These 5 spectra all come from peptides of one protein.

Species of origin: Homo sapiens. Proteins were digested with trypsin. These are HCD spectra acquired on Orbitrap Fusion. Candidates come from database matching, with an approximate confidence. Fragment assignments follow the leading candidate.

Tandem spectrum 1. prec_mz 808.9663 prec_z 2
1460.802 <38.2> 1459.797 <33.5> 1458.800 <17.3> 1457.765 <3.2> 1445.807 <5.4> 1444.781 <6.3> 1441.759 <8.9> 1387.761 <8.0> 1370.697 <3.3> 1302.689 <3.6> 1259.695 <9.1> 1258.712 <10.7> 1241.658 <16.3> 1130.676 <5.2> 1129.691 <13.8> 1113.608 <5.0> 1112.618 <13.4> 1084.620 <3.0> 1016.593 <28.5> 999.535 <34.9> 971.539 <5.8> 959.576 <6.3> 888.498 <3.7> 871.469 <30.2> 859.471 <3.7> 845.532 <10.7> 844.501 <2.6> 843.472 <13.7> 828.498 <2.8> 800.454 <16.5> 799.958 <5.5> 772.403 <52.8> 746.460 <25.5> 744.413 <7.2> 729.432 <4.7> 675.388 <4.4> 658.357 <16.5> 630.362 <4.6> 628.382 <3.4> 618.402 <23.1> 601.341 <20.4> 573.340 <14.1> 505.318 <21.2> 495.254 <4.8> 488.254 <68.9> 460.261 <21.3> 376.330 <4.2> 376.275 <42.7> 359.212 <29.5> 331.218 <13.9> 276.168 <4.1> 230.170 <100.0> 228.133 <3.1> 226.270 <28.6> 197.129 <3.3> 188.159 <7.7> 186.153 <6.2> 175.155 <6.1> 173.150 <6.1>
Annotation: 228.13 -> internal VQ, 230.17 -> whole tag, 331.22 -> a1+, 359.21 -> b1+, 376.28 -> y1+, 460.26 -> a2+, 488.25 -> b2+, 505.32 -> y2+, 573.34 -> a3+, 601.34 -> b3+, 618.40 -> y3+, 630.36 -> a4+, 658.36 -> b4+, 729.43 -> y4-NH3+, 744.41 -> a5+, 746.46 -> y4+, 772.40 -> b5+, 799.96 -> p-H2O++, 800.45 -> p-NH3++, 828.50 -> y5-NH3+, 843.47 -> a6+, 845.53 -> y5+, 871.47 -> b6+, 959.58 -> y6+, 971.54 -> a7+, 999.54 -> b7+, 1016.59 -> y7+, 1084.62 -> a8+, 1112.62 -> b8+, 1129.69 -> y8+, 1241.66 -> b9+, 1258.71 -> y9+
Likeliest peptide: [+229.1629]-EEIGNVQLEK[+229.1629] - 99%

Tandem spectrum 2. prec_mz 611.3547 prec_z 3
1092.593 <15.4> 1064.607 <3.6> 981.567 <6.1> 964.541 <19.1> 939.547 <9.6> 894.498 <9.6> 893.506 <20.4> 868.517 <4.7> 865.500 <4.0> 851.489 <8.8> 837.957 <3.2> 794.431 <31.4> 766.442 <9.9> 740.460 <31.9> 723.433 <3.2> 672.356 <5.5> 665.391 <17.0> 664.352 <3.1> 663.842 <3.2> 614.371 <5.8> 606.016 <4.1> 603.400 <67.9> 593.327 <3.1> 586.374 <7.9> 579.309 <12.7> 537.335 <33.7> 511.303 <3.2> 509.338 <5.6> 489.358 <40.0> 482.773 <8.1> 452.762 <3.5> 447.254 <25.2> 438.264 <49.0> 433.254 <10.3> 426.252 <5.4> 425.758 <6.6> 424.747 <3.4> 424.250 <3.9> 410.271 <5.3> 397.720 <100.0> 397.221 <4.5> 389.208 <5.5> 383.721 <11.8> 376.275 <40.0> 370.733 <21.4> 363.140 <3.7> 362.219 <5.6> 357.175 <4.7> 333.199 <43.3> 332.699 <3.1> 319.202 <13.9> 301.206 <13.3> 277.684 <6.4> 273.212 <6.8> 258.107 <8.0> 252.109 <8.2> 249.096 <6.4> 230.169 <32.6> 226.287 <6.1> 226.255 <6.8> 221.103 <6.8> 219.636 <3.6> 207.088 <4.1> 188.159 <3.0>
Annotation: 219.64 -> b2++, 230.17 -> whole tag, 252.11 -> internal HN, 258.11 -> internal QE, 273.21 -> a1+, 301.21 -> b1+, 333.20 -> b4++, 357.18 -> internal VQE, 362.22 -> y4-NH3++, 370.73 -> y4++, 376.28 -> y1+, 389.21 -> b5-NH3++, 397.72 -> b5++, 410.27 -> a2+, 426.25 -> y5-NH3++, 438.26 -> b2+, 447.25 -> b6++, 482.77 -> b7++, 489.36 -> y2+, 509.34 -> a3+, 511.30 -> y7-NH3++, 537.34 -> b3+, 586.37 -> y3-NH3+, 603.40 -> y3+, 663.84 -> b10-NH3++, 665.39 -> b4+, 672.36 -> b10++, 723.43 -> y4-NH3+, 740.46 -> y4+, 766.44 -> a5+, 794.43 -> b5+, 851.49 -> y5-NH3+, 865.50 -> a6+, 868.52 -> y5+, 893.51 -> b6+, 939.55 -> y6+, 964.54 -> b7+, 1064.61 -> a8+, 1092.59 -> b8+
Likeliest peptide: [+229.1629]-AHVQEVAQHNLK[+229.1629] - 99%

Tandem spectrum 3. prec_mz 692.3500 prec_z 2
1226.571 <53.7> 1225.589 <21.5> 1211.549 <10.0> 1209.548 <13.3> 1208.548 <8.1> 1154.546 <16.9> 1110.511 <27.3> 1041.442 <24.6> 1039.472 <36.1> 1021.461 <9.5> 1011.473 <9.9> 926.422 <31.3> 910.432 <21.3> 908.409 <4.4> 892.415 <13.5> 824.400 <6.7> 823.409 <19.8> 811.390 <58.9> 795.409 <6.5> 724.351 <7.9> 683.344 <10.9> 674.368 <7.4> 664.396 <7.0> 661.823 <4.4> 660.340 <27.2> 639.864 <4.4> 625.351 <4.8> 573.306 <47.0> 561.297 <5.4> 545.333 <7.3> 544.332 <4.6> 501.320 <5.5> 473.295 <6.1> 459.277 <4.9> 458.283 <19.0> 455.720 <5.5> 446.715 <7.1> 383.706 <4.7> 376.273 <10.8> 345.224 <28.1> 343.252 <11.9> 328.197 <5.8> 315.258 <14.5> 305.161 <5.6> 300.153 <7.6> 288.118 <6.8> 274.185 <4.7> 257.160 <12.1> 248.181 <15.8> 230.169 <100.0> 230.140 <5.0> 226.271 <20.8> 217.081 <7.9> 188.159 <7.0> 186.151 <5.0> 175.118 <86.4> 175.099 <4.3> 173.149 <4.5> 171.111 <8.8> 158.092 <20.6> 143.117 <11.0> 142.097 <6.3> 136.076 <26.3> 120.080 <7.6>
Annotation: 136.08 -> imm(Y), 143.12 -> internal AV-CO, 158.09 -> y1-NH3+, 171.11 -> internal AV, 175.12 -> y1+, 217.08 -> internal SE, 230.17 -> whole tag, 257.16 -> y2-NH3+, 274.19 -> y2+, 288.12 -> internal SEA, 300.15 -> internal EAV, 315.26 -> a1+, 328.20 -> y3-NH3+, 343.25 -> b1+, 345.22 -> y3+, 458.28 -> b2+, 561.30 -> y5+, 573.31 -> b3+, 660.34 -> b4+, 683.34 -> p-H2O++, 724.35 -> y6+, 795.41 -> a5+, 811.39 -> y7+, 823.41 -> b5+, 892.42 -> b6-H2O+, 908.41 -> y8-H2O+, 910.43 -> b6+, 926.42 -> y8+, 1011.47 -> a7+, 1021.46 -> b7-H2O+, 1039.47 -> b7+, 1041.44 -> y9+, 1110.51 -> b8+
Likeliest peptide: [+229.1629]-LDDSYSEAVR - 99%

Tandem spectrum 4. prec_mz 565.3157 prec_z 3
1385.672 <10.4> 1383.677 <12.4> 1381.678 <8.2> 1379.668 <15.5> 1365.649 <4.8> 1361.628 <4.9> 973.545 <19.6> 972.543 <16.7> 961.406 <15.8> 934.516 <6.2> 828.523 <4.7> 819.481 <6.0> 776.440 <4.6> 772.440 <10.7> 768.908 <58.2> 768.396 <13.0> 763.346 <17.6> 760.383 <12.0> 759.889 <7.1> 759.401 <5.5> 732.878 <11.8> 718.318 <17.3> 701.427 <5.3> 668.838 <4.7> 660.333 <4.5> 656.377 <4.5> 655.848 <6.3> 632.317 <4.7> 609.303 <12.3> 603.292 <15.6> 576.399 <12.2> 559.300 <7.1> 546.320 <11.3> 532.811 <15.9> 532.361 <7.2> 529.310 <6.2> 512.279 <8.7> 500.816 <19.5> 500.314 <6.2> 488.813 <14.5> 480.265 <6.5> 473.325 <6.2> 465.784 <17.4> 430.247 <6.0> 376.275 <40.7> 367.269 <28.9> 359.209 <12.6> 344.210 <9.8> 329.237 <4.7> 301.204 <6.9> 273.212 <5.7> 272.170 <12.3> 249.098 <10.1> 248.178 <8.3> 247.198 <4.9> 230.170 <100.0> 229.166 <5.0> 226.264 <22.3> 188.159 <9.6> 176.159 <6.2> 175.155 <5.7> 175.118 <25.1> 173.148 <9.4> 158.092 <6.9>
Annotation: 230.17 -> whole tag, 344.21 -> b1+, 367.27 -> y2++, 376.28 -> y1+, 488.81 -> y4++, 546.32 -> y5++, 603.29 -> b4+, 718.32 -> b5+, 961.41 -> b7+
Likeliest peptide: [+229.1629]-NGSDDQDK[+229.1629]K[+229.1629] - 98%

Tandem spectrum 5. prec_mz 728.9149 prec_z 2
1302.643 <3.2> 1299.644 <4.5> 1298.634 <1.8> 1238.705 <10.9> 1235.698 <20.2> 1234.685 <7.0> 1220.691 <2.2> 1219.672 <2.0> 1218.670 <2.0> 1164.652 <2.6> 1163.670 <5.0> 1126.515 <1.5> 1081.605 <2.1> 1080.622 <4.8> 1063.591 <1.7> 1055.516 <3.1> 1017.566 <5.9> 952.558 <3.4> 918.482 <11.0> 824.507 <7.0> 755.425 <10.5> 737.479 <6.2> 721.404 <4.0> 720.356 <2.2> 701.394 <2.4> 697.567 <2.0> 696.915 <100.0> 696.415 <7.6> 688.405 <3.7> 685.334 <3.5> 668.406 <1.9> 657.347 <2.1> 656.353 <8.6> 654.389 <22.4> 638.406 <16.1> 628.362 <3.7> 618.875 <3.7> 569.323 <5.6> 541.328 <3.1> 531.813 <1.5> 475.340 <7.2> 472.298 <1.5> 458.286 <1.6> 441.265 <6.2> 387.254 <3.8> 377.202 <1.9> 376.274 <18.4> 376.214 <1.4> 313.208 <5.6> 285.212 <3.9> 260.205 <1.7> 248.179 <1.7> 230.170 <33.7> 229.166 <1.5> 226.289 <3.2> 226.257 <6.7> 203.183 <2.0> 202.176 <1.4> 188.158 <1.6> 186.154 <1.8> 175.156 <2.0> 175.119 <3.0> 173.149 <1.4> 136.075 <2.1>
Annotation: 136.08 -> imm(Y), 230.17 -> whole tag, 376.27 -> y1+, 377.20 -> b1+, 441.27 -> b2-CH4SO+, 475.34 -> y2+, 531.81 -> y7-H2O++, 569.32 -> b3-CH4SO+, 638.41 -> y3+, 656.35 -> b4-CH4SO+, 696.92 -> p-CH4SO++, 720.36 -> b4+, 737.48 -> y4+, 755.43 -> b5-CH4SO+, 824.51 -> y5+, 918.48 -> b6-CH4SO+, 952.56 -> y6+, 1063.59 -> y7-NH3+, 1080.62 -> y7+
Likeliest peptide: [+229.1629]-M[+15.9949]QQSVYVK[+229.1629] - 99%

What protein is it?
Kinectin (KTN1, Q86UP2).

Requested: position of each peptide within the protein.
NGSDDQDKK (172-180), MQQSVYVK (671-678), EEIGNVQLEK (843-852), AHVQEVAQHNLK (909-920), LDDSYSEAVR (1241-1250).

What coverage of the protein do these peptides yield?
In residues: 49 of 1357, or 4%.